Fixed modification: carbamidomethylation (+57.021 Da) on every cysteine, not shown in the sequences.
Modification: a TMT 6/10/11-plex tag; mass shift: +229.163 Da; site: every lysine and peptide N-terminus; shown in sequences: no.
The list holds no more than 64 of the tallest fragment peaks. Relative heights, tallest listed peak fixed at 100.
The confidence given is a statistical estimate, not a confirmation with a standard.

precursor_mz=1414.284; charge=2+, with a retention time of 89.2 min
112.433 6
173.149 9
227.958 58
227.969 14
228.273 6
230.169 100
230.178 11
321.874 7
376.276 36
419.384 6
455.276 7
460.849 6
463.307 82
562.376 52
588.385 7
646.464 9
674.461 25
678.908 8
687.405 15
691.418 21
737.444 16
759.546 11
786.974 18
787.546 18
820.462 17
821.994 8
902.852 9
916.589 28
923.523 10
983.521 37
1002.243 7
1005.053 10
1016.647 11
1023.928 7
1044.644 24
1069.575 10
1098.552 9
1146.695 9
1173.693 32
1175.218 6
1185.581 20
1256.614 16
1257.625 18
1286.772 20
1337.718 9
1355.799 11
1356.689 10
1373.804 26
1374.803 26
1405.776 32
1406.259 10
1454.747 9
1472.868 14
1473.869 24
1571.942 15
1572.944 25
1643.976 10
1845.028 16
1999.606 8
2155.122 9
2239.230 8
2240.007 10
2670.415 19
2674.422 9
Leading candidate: SKLEQELSVVASDYEEVSK
Confidence in the match: 99%
Lower-ranked matches: -
Formula: C116[13C]12H210N25[15N]3O42
Intensity explained: 68%
Taxon: Drosophila melanogaster
Assigned peaks: 230.17 = cleaved tag, 376.28 = y1, 463.31 = y2, 562.38 = y3, 646.46 = a2, 674.46 = b2, 691.42 = y4, 759.55 = a3, 787.55 = b3, 820.46 = y5, 821.99 = b11(2+), 916.59 = b4, 983.52 = y6, 1016.65 = a5, 1044.64 = b5, 1098.55 = y7, 1173.69 = b6, 1185.58 = y8, 1256.61 = y9, 1257.63 = y9 M+1, 1286.77 = b7, 1355.80 = b8-H2O, 1373.80 = b8, 1374.80 = b8 M+1, 1405.78 = prec-NH3(2+), 1454.75 = y11, 1472.87 = b9, 1473.87 = b9 M+1, 1571.94 = b10, 1572.94 = b10 M+1, 1845.03 = b13

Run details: Species: Drosophila melanogaster. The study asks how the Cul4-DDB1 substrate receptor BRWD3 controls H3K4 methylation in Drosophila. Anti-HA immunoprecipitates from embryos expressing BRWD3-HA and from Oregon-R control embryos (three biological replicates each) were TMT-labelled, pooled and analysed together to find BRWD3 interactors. Sample details: material: embryos; time: 18-24 h after egg laying; extract: anti-HA immunoprecipitation; mixed conditions: BRWD3-HA IP and Oregon-R control IP, 3 replicates each. The protein sample was treated with trypsin for digestion. The fragmentation method was HCD, and the measurements were made on Orbitrap Fusion.